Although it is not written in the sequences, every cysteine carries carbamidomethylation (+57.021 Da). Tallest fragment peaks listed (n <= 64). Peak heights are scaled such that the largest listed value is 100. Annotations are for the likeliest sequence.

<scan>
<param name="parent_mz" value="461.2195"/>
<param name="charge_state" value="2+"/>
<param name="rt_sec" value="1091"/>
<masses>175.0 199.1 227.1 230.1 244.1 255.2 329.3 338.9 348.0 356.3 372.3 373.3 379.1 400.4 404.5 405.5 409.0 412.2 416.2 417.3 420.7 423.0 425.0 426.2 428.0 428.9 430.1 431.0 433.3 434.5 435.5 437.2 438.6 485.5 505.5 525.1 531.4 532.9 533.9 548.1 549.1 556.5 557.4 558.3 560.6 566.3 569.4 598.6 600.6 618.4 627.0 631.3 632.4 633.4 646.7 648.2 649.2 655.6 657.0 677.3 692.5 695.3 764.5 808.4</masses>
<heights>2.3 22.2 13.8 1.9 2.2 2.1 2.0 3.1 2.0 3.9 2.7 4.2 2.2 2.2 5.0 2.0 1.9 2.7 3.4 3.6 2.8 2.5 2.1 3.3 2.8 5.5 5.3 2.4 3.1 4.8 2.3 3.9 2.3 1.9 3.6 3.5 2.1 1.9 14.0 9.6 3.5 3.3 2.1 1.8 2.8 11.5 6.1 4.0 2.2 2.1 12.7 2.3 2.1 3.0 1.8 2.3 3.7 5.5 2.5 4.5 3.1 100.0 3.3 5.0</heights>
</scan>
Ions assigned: 437.2: y3 +M(ox)DR | 566.3: y4 +E | 695.3: y5 +E | 808.4: y6 +I | 227.1: b2 +II | 356.3: b3 +E | 632.4: b5 +EM(ox) | 677.3: y5-H2O | 199.1: a2
Top hit: IIEEM(ox)DR (confidence 0.99)
Modifications: oxidation on M5 | Cleavages seen: 5 of 6 | Neutral mass: 920.424 Da

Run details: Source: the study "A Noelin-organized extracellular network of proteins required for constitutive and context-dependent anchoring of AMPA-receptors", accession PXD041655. The study covers Mus musculus and Rattus norvegicus. Recorded for this sample: method: Orbitrap Elite, nanoLC-MS/MS, CID top-10, positive; genotype: wild type; treatment: affinity purification with anti-GluA1-4 antibody mix. Proteolytic enzyme: trypsin. Fragmented by CID. Fragment m/z values are accurate only to about 0.5.